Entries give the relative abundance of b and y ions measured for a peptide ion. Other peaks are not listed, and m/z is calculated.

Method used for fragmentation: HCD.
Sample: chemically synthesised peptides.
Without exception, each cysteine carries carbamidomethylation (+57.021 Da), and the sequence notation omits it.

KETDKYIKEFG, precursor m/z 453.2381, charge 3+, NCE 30
• [223.108, 65] y2
• [258.145, 15] b2
• [297.168, 6] y5(2+)
• [352.150, 6] y3
• [359.193, 9] b3
• [378.700, 12] y6(2+)
• [383.193, 15] b6(2+)
• [439.735, 12] b7(2+)
• [442.747, 21] y7(2+)
• [474.219, 53] b4
• [480.245, 100] y4
• [503.782, 6] b8(2+)
• [550.785, 26] y9(2+)
• [568.303, 15] b9(2+)
• [593.329, 94] y5
• [602.314, 47] b5
• [615.306, 32] y10(2+)
• [641.838, 9] b10(2+)
• [756.393, 29] y6
• [765.378, 6] b6
• [878.462, 9] b7

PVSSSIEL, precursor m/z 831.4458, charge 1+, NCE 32
• [197.128, 100] b2
• [261.145, 7] y2
• [284.160, 85] b3
• [371.193, 44] b4
• [374.229, 7] y3
• [458.225, 74] b5
• [571.309, 18] b6
• [700.351, 41] b7

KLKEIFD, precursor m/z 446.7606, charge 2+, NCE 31
• [134.045, 45] y1
• [242.186, 27] b2
• [250.166, 2] b4(2+)
• [281.113, 100] y2
• [306.708, 6] b5(2+)
• [370.281, 11] b3
• [380.242, 9] b6(2+)
• [394.197, 3] y3
• [499.324, 15] b4
• [523.240, 3] y4
• [612.408, 47] b5
• [651.335, 34] y5
• [759.476, 9] b6
• [764.419, 32] y6

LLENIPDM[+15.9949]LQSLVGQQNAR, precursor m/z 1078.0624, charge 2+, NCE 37
• [175.119, 18] y1
• [227.175, 91] b2
• [246.156, 15] y2
• [356.218, 32] b3
• [360.199, 12] y3
• [470.261, 47] b4
• [488.258, 24] y4
• [583.345, 18] b5
• [616.316, 9] y5
• [673.338, 100] y6
• [772.406, 50] y7
• [885.490, 32] y8
• [972.522, 82] y9
• [1100.581, 56] y10
• [1213.665, 35] y11
• [1572.780, 38] y14

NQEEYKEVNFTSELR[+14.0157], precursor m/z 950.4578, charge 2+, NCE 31
• [189.135, 8] y1
• [243.109, 40] b2
• [302.219, 23] y2
• [372.151, 34] b3
• [501.194, 49] b4
• [618.833, 9] y10(2+)
• [619.341, 12] y5
• [764.886, 8] y12(2+)
• [766.409, 18] y6
• [829.407, 35] y13(2+)
• [880.452, 60] y7
• [921.395, 11] b7
• [979.521, 54] y8
• [1108.563, 100] y9
• [1236.658, 63] y10
• [1399.722, 57] y11
• [1528.764, 26] y12
• [1657.807, 13] y13

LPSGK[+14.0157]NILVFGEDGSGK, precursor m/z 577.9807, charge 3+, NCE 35
• [147.113, 9] y1
• [204.134, 21] y2
• [211.144, 8] b2
• [291.166, 14] y3
• [306.179, 24] b6(2+)
• [348.188, 55] y4
• [362.721, 41] b7(2+)
• [398.677, 5] y8(2+)
• [419.263, 5] b8(2+)
• [463.215, 30] y5
• [497.308, 5] b5
• [592.257, 16] y6
• [611.351, 66] b6
• [649.279, 91] y7
• [689.372, 1] y13(2+)
• [717.883, 3] y14(2+)
• [724.435, 91] b7
• [761.399, 19] y15(2+)
• [796.347, 100] y8
• [809.925, 16] y16(2+)
• [837.519, 37] b8
• [895.416, 41] y9
• [936.588, 11] b9
• [1008.500, 9] y10
• [1235.627, 2] y12

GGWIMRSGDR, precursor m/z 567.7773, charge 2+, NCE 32
• [175.119, 100] y1
• [290.146, 1] y2
• [295.654, 1] y5(2+)
• [301.130, 56] b3
• [347.167, 4] y3
• [361.174, 4] y6(2+)
• [414.214, 10] b4
• [417.716, 5] y7(2+)
• [434.199, 20] y4
• [510.756, 5] y8(2+)
• [539.267, 4] y9(2+)
• [701.355, 8] b6
• [721.341, 2] y6
• [788.387, 1] b7
• [834.425, 1] y7
• [845.409, 2] b8
• [960.436, 68] b9

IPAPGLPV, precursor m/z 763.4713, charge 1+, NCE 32
• [211.144, 16] b2
• [215.139, 100] y2
• [282.181, 15] b3
• [328.223, 7] y3
• [379.234, 4] b4
• [436.255, 76] b5
• [482.297, 84] y5
• [549.340, 79] b6
• [553.334, 8] y6
• [646.392, 2] b7
• [650.387, 13] y7

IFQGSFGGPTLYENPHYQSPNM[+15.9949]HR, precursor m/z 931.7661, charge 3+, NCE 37
• [175.119, 100] y1
• [261.160, 81] b2
• [312.178, 58] y2
• [389.218, 26] b3
• [446.240, 14] b4
• [459.213, 12] y3
• [533.272, 7] b5
• [593.265, 37] y9(2+)
• [641.791, 47] y10(2+)
• [670.309, 72] y5
• [698.812, 14] y11(2+)
• [757.341, 77] y6
• [763.334, 9] y12(2+)
• [844.865, 26] y13(2+)
• [885.400, 63] y7
• [901.407, 16] y14(2+)
• [951.931, 7] y15(2+)
• [1000.458, 14] y16(2+)
• [1028.968, 12] y17(2+)
• [1048.463, 79] y8
• [1057.479, 12] y18(2+)
• [1062.495, 5] b19(2+)
• [1131.013, 5] y19(2+)
• [1174.529, 5] y20(2+)
• [1185.522, 28] y9
• [1203.040, 7] y21(2+)
• [1282.575, 77] y10
• [1396.618, 26] y11
• [1525.660, 14] y12
• [1688.723, 12] y13

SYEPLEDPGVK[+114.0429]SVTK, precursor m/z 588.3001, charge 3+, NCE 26
• [147.113, 2] y1
• [248.160, 3] y2
• [251.103, 33] b2
• [380.145, 11] b3
• [434.261, 4] y4
• [465.274, 31] y8(2+)
• [522.788, 5] y9(2+)
• [587.309, 3] y10(2+)
• [643.851, 5] y11(2+)
• [676.399, 7] y5
• [692.378, 100] y12(2+)
• [756.899, 18] y13(2+)
• [832.489, 3] y7
• [834.352, 1] b7
• [929.541, 23] y8
• [1044.568, 6] y9
• [1173.611, 5] y10

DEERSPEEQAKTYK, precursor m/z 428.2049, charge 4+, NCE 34
• [147.113, 96] y1
• [206.116, 1] y3(2+)
• [245.077, 97] b2
• [265.614, 9] b4(2+)
• [270.163, 3] y4(2+)
• [305.682, 10] y5(2+)
• [309.130, 3] b5(2+)
• [310.176, 37] y2
• [365.189, 38] y9(3+)
• [369.711, 9] y6(2+)
• [411.224, 55] y3
• [434.232, 27] y7(2+)
• [446.233, 50] y11(3+)
• [489.248, 100] y12(3+)
• [498.753, 20] y8(2+)
• [530.221, 12] b4
• [532.262, 15] y13(3+)
• [539.319, 24] y4
• [547.280, 39] y9(2+)
• [590.796, 3] y10(2+)
• [610.356, 43] y5
• [617.253, 9] b5
• [668.846, 2] y11(2+)
• [738.414, 13] y6
• [867.457, 12] y7
• [996.500, 3] y8

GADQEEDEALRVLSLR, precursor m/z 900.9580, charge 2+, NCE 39
• [129.066, 20] b2
• [175.119, 83] y1
• [244.093, 55] b3
• [288.203, 11] y2
• [372.151, 6] b4
• [375.235, 19] y3
• [464.309, 30] y8(2+)
• [488.319, 27] y4
• [501.194, 5] b5
• [528.830, 100] y9(2+)
• [586.343, 21] y10(2+)
• [587.388, 32] y5
• [630.237, 2] b6
• [650.865, 16] y11(2+)
• [715.386, 5] y12(2+)
• [743.489, 2] y6
• [745.263, 2] b7
• [779.415, 44] y13(2+)
• [836.929, 4] y14(2+)
• [856.573, 2] y7
• [874.306, 1] b8
• [927.610, 3] y8
• [945.343, 1] b9
• [1056.652, 3] y9
• [1214.528, 5] b11
• [1313.597, 2] b12
• [1426.681, 2] b13
• [1513.713, 3] b14